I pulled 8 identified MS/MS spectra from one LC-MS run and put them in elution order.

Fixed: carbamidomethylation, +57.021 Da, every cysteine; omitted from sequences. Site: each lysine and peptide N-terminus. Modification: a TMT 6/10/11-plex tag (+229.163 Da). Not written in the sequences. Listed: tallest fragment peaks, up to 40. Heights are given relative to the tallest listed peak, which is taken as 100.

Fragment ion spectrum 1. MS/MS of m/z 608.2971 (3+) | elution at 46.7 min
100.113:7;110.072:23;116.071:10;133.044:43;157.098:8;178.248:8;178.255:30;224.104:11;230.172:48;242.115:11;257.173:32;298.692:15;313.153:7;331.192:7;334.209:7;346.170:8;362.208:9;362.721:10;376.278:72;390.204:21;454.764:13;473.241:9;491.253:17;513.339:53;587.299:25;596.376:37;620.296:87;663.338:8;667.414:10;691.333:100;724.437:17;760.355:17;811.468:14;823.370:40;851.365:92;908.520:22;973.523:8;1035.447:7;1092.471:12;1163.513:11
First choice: CTEACPSGAM[Oxidation]HK (confidence 99%)
Calculated mass: 1821.8578 Da; Share of listed intensity explained: 82%; Bond coverage: 10 of 11; Protein: Dimethylsulfoxide reductase, chain B (Dhaf_0289, B8G0T8); Taxon: Desulfitobacterium hafniense
Fragment ions: 691.333 b4+ | 851.365 b5+ | 620.296 b3+ | 376.278 y1+ | 513.339 y2+ | 230.172 tag ion | 133.044 immonium C(cam) | 823.370 a5+ | 596.376 y3-CH4SO+ | 257.173 y2++ | 110.072 immonium H | 908.520 y7-CH4SO+ | 390.204 b1+ | 724.437 y5-CH4SO+ | 491.253 b2+ | 811.468 y6-CH4SO+ | 1092.471 b8+ | 242.115 int. PSG | 224.104 int. PSG-H2O | 1163.513 b9+ | 667.414 y4-CH4SO+ | 473.241 b2-H2O+ | 362.208 a1+ | 663.338 a4+ | 1035.447 b7+ | 313.153 int. PSGA

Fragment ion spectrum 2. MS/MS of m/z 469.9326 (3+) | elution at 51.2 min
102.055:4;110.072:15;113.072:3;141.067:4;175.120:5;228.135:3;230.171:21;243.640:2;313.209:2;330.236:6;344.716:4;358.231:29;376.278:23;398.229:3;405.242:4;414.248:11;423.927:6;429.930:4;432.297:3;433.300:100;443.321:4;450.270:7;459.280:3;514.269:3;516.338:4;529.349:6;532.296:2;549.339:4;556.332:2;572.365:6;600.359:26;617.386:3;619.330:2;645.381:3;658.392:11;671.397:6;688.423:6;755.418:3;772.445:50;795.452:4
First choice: M[Oxidation]HVHELLQR (confidence 90%)
Calculated mass: 1406.7655 Da; Share of listed intensity explained: 20%; Bond coverage: 5 of 8; Protein: Sigma54 specific transcriptional regulator, Fis family (Dhaf_0233, B8G0N2); Taxon: Desulfitobacterium hafniense
Fragment ions: 230.171 tag ion | 110.072 immonium H | 658.392 y5+ | 450.270 b2-CH4SO+ | 529.349 y4+ | 175.120 y1+ | 795.452 y6+ | 549.339 b3-CH4SO+ | 102.055 immonium E | 514.269 b2+ | 398.229 y6++

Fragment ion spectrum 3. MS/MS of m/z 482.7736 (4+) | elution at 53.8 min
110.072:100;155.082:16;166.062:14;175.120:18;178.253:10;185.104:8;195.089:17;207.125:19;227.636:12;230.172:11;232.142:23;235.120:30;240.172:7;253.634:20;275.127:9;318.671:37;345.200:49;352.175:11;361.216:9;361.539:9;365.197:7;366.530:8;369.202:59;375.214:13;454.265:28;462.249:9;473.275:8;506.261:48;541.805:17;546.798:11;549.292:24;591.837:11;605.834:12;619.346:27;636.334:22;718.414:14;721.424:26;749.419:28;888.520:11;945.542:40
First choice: DHPGLPHGGLVIHHGR (confidence 99%)
Calculated mass: 1927.0492 Da; Share of listed intensity explained: 91%; Bond coverage: 13 of 15; Protein: Meso-diaminopimelate D-dehydrogenase (Dhaf_0187, B8FZH2); Taxon: Desulfitobacterium hafniense
Fragment ions: 110.072 immonium H | 369.202 y3+ | 345.200 b1+ | 506.261 y4+ | 945.542 y9+ | 318.671 b4++ | 235.120 int. HP | 454.265 a2+ | 749.419 b5+ | 619.346 y5+ | 721.424 a5+ | 549.292 b9++ | 232.142 y2+ | 636.334 b4+ | 253.634 y4++ | 207.125 int. HP-CO | 175.120 y1+ | 541.805 y10++ | 195.089 int. HG | 155.082 int. PG | 718.414 y6+ | 375.214 b5++ | 605.834 b10++ | 352.175 y3-NH3+ | 230.172 tag ion | 888.520 y8+ | 275.127 int. HH | 462.249 int. PHGGL | 361.539 y10+++ | 366.530 b9+++ | 185.104 y3++ | 473.275 y9++ | 365.197 int. HGGL

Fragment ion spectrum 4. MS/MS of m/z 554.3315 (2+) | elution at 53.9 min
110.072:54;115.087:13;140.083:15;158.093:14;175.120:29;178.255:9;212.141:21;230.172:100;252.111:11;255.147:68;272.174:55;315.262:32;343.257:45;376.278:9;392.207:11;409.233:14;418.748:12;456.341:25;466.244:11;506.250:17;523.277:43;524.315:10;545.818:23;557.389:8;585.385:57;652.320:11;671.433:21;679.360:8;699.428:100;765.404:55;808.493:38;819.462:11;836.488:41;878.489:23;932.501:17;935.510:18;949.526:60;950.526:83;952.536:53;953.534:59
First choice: ILENHPR (confidence 99%)
Calculated mass: 1106.6399 Da; Share of listed intensity explained: 69%; Bond coverage: 6 of 6; Protein: Transcriptional regulator, Crp/Fnr family (Dhaf_3071, B8G033); Taxon: Desulfitobacterium hafniense
Fragment ions: 230.172 tag ion | 699.428 b4+ | 255.147 y2-NH3+ | 585.385 b3+ | 765.404 y6+ | 272.174 y2+ | 110.072 immonium H | 343.257 b1+ | 523.277 y4+ | 836.488 b5+ | 808.493 a5+ | 315.262 a1+ | 175.120 y1+ | 456.341 b2+ | 545.818 precursor-NH3++ | 671.433 a4+ | 506.250 y4-NH3+ | 158.093 y1-NH3+ | 409.233 y3+ | 418.748 b5++ | 392.207 y3-NH3+ | 252.111 int. NH | 819.462 b5-NH3+ | 652.320 y5+ | 557.389 a3+

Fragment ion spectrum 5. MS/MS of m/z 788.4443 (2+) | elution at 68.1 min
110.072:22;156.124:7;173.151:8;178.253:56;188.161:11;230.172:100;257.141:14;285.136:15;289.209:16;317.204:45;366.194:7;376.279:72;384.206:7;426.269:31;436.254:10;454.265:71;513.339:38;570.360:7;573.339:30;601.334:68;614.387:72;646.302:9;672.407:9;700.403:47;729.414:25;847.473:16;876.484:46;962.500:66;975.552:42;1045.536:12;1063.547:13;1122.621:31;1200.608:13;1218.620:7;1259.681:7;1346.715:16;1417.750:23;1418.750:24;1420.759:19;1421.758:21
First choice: SHFVFDTHK (confidence 99%)
Calculated mass: 1574.8611 Da; Share of listed intensity explained: 82%; Bond coverage: 8 of 8; Protein: Anti-sigma factor antagonist (Dhaf_4431, B8FVN4); Taxon: Desulfitobacterium hafniense
Fragment ions: 230.172 tag ion | 376.279 y1+ | 614.387 y3+ | 454.265 b2+ | 601.334 b3+ | 962.500 b6+ | 700.403 b4+ | 876.484 y5+ | 317.204 b1+ | 975.552 y6+ | 513.339 y2+ | 1122.621 y7+ | 426.269 a2+ | 573.339 a3+ | 729.414 y4+ | 110.072 immonium H | 289.209 a1+ | 847.473 b5+ | 285.136 int. HF | 257.141 int. HF-CO | 1200.608 b8+ | 1063.547 b7+ | 1045.536 b7-H2O+ | 436.254 b2-H2O+ | 672.407 a4+ | 1259.681 y8+ | 384.206 int. HFV

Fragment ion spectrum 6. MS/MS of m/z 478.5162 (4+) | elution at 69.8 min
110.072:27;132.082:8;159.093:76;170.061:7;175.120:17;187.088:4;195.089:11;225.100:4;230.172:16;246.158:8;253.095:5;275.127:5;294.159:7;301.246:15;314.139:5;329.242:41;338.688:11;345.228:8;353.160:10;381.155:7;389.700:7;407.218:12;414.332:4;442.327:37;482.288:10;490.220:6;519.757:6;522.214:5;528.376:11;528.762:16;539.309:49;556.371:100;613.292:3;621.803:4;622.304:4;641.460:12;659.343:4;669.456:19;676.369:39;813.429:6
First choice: VINIWGADHHGHVAR (confidence 99%)
Calculated mass: 1910.0226 Da; Share of listed intensity explained: 92%; Bond coverage: 12 of 14; Protein: Arginine--tRNA ligase (argS, B8FZ89); Taxon: Desulfitobacterium hafniense
Fragment ions: 556.371 b3+ | 159.093 immonium W | 539.309 y5+ | 329.242 b1+ | 676.369 y6+ | 442.327 b2+ | 110.072 immonium H | 669.456 b4+ | 175.120 y1+ | 528.762 y10++ | 230.172 tag ion | 301.246 a1+ | 641.460 a4+ | 407.218 y7++ | 528.376 a3+ | 195.089 int. HG | 338.688 y6++ | 482.288 y4+ | 345.228 y3+ | 246.158 y2+ | 294.159 int. GHV | 381.155 int. GADH | 813.429 y7+ | 519.757 y10-H2O++ | 275.127 int. HH | 253.095 int. DH | 414.332 a2+ | 225.100 int. DH-CO | 622.304 y11++ isotope | 621.803 y11++ | 659.343 y6-NH3+ | 613.292 y11-NH3++

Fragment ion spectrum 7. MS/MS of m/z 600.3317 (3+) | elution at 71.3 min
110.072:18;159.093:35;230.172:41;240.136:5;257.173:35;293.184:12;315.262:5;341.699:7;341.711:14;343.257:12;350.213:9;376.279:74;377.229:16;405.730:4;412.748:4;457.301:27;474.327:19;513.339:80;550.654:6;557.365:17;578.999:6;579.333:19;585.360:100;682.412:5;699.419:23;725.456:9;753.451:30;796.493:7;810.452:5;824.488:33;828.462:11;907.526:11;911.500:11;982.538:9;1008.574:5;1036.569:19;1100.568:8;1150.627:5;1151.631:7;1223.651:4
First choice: LNQPAAM[Oxidation]EWHK (confidence 99%)
Calculated mass: 1797.9602 Da; Share of listed intensity explained: 87%; Bond coverage: 10 of 10; Protein: Diguanylate cyclase (Dhaf_0567, B8FUY7); Taxon: Desulfitobacterium hafniense
Fragment ions: 585.360 b3+ | 513.339 y2+ | 376.279 y1+ | 230.172 tag ion | 159.093 immonium W | 257.173 y2++ | 824.488 b6+ | 753.451 b5+ | 457.301 b2+ | 699.419 y3+ | 1036.569 b8-CH4SO+ | 110.072 immonium H | 557.365 a3+ | 343.257 b1+ | 907.526 b7-CH4SO+ | 828.462 y4+ | 911.500 y5-CH4SO+ | 350.213 y3++ | 725.456 a5+ | 982.538 y6-CH4SO+ | 1100.568 b8+ | 341.699 y3-NH3++ | 796.493 a6+ | 1151.631 y8-CH4SO+ isotope | 578.999 precursor-CH4SO+++ | 240.136 int. PAA | 1150.627 y8-CH4SO+ | 315.262 a1+ | 810.452 y4-H2O+ | 682.412 b4+ | 405.730 y4-H2O++

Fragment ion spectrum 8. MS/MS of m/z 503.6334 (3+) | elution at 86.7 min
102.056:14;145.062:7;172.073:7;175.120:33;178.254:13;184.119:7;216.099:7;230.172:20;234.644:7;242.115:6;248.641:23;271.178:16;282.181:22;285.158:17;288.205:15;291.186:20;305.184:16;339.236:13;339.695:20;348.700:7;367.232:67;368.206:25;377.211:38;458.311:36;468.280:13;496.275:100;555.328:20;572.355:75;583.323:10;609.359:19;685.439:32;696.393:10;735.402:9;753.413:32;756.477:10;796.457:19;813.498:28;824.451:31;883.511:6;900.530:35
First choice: HELSGALNGLLR (confidence 99%)
Calculated mass: 1507.8674 Da; Share of listed intensity explained: 91%; Bond coverage: 10 of 11; Protein: Threonine--tRNA ligase (thrS, B8FZH0); Taxon: Desulfitobacterium hafniense
Fragment ions: 496.275 b2+ | 572.355 y5+ | 367.232 b1+ | 377.211 b5++ | 458.311 y4+ | 900.530 y9+ | 175.120 y1+ | 753.413 b5+ | 685.439 y6+ | 824.451 b6+ | 813.498 y8+ | 368.206 b5-H2O++ | 248.641 b2++ | 339.695 b4-H2O++ | 230.172 tag ion | 555.328 y5-NH3+ | 796.457 a6+ | 609.359 b3+ | 285.158 int. LNG | 305.184 b3++ | 271.178 y2-NH3+ | 288.205 y2+ | 102.056 immonium E | 339.236 a1+ | 468.280 a2+ | 696.393 b4+ | 756.477 y7+ | 735.402 b5-H2O+ | 348.700 b4++ | 172.073 int. NG | 145.062 int. SG | 184.119 b1++ | 216.099 int. SGA | 883.511 y9-NH3+

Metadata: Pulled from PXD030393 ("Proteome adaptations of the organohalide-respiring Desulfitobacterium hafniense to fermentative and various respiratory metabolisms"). Sample organism: Desulfitobacterium hafniense DCB-2. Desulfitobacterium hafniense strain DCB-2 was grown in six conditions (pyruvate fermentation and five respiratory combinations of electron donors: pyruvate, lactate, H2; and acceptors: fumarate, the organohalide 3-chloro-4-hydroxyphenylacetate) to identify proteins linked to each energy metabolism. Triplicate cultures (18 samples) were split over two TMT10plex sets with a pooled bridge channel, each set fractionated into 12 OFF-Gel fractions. Recorded for this sample: strain: DCB-2; material: cells; extract: OFF-Gel peptide fraction; fraction: 10. Enzymatic digestion was performed using trypsin. Which instrument and fragmentation? Orbitrap Fusion Lumos and HCD.